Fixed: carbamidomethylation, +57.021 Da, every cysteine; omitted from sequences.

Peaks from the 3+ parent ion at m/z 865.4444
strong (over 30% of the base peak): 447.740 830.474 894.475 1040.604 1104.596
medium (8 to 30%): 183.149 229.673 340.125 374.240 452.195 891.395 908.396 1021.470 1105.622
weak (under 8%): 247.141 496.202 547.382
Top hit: DDKPYTSTILGGQNPLPM[+15.9949]YIAGVK [0.60]
Neutral mass: 2593.311 Da
Fragment annotation:
374.24,y4
447.74,y8²⁺
830.47,y8-CH4SO
894.48,y8
908.40,b8
1021.47,b9
1040.60,y10-CH4SO
1104.60,y10

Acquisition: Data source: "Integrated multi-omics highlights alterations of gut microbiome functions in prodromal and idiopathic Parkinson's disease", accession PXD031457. The sample: organism: human gut metagenome; material: feces; clinical group: idiopathic REM sleep behaviour disorder. The protein sample was treated with trypsin for digestion. What were the spectra measured on? Q Exactive HF.